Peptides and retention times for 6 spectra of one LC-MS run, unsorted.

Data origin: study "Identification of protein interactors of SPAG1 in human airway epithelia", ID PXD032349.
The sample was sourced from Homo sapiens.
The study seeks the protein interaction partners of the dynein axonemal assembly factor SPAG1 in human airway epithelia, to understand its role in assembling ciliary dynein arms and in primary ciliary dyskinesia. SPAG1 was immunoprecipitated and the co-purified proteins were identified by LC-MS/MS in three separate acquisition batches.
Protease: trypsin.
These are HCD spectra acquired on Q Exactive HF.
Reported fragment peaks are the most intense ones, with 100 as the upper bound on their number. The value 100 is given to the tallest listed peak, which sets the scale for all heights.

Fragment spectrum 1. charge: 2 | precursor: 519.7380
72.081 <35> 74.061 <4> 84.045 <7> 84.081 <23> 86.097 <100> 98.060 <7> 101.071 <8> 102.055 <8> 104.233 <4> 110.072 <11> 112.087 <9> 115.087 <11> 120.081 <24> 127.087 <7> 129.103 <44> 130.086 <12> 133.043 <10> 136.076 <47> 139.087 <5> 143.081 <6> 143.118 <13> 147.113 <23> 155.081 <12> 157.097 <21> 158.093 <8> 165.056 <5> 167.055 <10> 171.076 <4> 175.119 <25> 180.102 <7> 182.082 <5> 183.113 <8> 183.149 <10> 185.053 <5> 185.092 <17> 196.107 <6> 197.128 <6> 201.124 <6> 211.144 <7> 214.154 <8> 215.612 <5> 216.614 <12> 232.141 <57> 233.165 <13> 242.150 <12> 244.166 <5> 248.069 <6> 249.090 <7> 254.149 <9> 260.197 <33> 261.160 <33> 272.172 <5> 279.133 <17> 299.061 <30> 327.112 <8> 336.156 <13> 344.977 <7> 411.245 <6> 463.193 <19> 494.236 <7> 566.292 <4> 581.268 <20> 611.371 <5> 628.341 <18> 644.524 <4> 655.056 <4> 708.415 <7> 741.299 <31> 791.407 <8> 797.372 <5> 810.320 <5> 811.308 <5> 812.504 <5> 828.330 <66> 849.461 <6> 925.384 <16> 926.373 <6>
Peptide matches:
* IPSC[Carbamidomethyl]SFDGR: 99%
Interpreted peaks:
imm. L/I: 86.10
y7: 828.33
y2: 232.14
y6: 741.30
y1: 175.12
imm. F: 120.08
y5: 581.27
y8++: 463.19
y8: 925.38
a2: 183.15
imm. C(cam): 133.04
imm. R-NH3: 112.09
y1-NH3: 158.09
b2: 211.14
y4: 494.24
y7-H2O: 810.32
y7-NH3: 811.31
RT: 32.4 min

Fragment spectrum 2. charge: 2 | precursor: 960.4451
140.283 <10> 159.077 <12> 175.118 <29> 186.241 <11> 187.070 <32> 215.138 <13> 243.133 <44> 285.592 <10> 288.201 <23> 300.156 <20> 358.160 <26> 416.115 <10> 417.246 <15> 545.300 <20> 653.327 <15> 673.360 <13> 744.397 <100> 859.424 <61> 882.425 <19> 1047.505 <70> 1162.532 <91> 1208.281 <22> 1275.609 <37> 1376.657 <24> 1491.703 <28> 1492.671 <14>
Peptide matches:
* GELEDTLDSTN[Deamidated]AQQELR: 99%
Interpreted peaks:
y6: 744.40
y10: 1162.53
y9: 1047.51
y7: 859.42
EL internal: 243.13
y11: 1275.61
b2: 187.07
y1: 175.12
y13: 1491.70
LED internal: 358.16
y12: 1376.66
y2: 288.20
y4: 545.30
b3: 300.16
y3: 417.25
y5: 673.36
TL internal: 215.14
a2: 159.08
RT: 60.2 min

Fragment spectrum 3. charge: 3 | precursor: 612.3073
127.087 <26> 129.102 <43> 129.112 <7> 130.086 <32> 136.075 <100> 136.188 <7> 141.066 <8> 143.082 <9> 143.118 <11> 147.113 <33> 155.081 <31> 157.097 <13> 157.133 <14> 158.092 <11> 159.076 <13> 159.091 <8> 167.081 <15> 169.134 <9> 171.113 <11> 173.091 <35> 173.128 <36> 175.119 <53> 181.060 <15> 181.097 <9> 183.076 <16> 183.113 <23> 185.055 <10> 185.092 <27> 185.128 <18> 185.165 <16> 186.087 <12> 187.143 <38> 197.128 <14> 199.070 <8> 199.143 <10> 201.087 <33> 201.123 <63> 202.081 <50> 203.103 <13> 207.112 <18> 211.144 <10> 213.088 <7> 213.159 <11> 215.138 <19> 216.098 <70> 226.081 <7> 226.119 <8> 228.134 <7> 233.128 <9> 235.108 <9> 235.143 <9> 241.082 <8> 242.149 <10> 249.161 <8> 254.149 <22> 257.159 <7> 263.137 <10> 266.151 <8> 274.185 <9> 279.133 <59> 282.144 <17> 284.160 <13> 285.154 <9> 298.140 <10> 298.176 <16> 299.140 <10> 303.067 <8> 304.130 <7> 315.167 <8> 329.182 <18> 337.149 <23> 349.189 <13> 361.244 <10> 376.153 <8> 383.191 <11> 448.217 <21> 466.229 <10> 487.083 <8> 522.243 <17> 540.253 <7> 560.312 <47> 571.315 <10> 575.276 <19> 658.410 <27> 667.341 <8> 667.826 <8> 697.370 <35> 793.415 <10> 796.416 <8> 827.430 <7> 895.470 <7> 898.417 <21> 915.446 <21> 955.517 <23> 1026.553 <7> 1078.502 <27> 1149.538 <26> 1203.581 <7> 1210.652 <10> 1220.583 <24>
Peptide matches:
* EAVTTIAAYW[Dioxidation]HGTQVR: 90%
Interpreted peaks:
imm. Y: 136.08
y1: 175.12
y5: 560.31
y6: 697.37
a2: 173.09
b2: 201.09
y8: 1078.50
y9: 1149.54
y10: 1220.58
y7-NH3: 898.42
y7: 915.45
y9++: 575.28
TQV internal: 329.18
b3-H2O: 282.14
b2-H2O: 183.08
y6++: 349.19
y1-NH3: 158.09
b4-H2O: 383.19
y2: 274.19
imm. W: 159.09
y11++: 667.34
y2-NH3: 257.16
imm. R: 129.11
RT: 57.6 min

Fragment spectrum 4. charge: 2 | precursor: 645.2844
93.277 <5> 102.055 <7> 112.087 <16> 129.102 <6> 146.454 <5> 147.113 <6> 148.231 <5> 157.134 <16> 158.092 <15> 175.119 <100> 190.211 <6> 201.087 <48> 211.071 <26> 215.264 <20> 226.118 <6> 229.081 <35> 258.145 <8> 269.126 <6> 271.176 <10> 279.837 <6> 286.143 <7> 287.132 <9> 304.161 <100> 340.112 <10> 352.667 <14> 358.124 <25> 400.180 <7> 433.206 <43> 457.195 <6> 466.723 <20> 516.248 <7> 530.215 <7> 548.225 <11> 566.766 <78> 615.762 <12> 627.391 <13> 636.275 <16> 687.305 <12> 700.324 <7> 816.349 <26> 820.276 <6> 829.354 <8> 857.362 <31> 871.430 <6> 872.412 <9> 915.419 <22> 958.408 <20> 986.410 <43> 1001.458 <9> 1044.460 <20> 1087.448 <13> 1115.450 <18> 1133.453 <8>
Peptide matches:
* [Acetyl]-DAEVERDEER: 85%
* something else: 15%
Interpreted peaks:
y1: 175.12
y2: 304.16
y9++: 566.77
a2: 201.09
y3: 433.21
b8: 986.41
b2: 229.08
b7: 857.36
b2-H2O: 211.07
y6-NH3: 816.35
b3: 358.12
y7-NH3: 915.42
a8: 958.41
y8-NH3: 1044.46
y7++: 466.72
b9: 1115.45
imm. R-NH3: 112.09
prec-H2O++: 636.28
y1-NH3: 158.09
y5++: 352.67
a9: 1087.45
y5-NH3: 687.31
y4: 548.23
b3-H2O: 340.11
y2-NH3: 287.13
y4-H2O: 530.22
imm. E: 102.06
b4: 457.20
RT: 16.2 min

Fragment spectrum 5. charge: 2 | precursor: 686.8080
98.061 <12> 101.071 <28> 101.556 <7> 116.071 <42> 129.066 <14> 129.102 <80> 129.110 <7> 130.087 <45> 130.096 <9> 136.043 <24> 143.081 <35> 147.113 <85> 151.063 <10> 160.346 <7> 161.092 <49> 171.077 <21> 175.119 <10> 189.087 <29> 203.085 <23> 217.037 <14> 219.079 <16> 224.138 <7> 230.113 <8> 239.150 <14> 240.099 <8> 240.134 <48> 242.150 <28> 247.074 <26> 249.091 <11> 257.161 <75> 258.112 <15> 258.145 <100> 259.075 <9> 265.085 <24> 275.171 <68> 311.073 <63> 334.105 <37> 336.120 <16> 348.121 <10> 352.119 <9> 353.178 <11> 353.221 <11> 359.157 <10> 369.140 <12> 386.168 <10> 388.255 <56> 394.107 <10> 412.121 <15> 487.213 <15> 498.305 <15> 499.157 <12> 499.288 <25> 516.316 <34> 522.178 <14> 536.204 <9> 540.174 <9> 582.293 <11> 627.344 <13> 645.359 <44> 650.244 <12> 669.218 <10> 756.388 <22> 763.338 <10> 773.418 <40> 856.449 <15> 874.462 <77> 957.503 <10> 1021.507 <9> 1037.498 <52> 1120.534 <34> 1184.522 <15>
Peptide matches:
* STM[Oxidation]M[Dioxidation]TQEQIQK: 90%
Interpreted peaks:
y2-NH3: 258.15
y1: 147.11
y1-H2O: 129.10
y7: 874.46
y2-H2O: 257.16
y2: 275.17
M[Oxidation]M[Dioxidation] internal: 311.07
y3: 388.26
y8: 1037.50
a2: 161.09
y1-NH3: 130.09
y5: 645.36
y6: 773.42
y9-CH4SO: 1120.53
y4: 516.32
b2: 189.09
imm. Q: 101.07
QI internal: 242.15
M[Dioxidation]T-H2O internal: 247.07
y4-NH3: 499.29
M[Dioxidation]T internal: 265.09
y6-NH3: 756.39
b2-H2O: 171.08
b3: 336.12
y7-H2O: 856.45
TQEQ internal: 487.21
y4-H2O: 498.31
TM[Oxidation]M[Dioxidation] internal: 412.12
y9: 1184.52
y5-H2O: 627.34
b4: 499.16
TM[Oxidation] internal: 249.09
TM[Oxidation]M[Dioxidation]-H2O internal: 394.11
QEQ internal: 386.17
TQE internal: 359.16
b5-CH4SO: 536.20
TQ internal: 230.11
RT: 13.2 min

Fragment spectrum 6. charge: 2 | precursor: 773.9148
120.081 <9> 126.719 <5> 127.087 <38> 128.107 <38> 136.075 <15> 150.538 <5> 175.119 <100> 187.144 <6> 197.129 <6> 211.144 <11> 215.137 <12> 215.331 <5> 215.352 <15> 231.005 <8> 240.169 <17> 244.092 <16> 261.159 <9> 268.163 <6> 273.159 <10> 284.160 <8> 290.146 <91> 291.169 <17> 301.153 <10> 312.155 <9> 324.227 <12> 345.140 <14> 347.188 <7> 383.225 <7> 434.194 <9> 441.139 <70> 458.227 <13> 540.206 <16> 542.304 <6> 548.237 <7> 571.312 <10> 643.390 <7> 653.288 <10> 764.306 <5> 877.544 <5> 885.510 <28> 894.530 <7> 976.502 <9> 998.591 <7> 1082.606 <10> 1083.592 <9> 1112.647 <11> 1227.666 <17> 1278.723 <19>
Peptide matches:
* LTDQLPLIIVC[Trioxidation]DR: 90%
Interpreted peaks:
y1: 175.12
y2: 290.15
y3: 441.14
y4: 540.21
DQ internal: 244.09
TDQ internal: 345.14
b4: 458.23
b2: 215.14
LPL internal: 324.23
LP internal: 211.14
y5: 653.29
b5: 571.31
b3-H2O: 312.16
y8: 976.50
b8: 894.53
a2: 187.14
b2-H2O: 197.13
RT: 81.4 min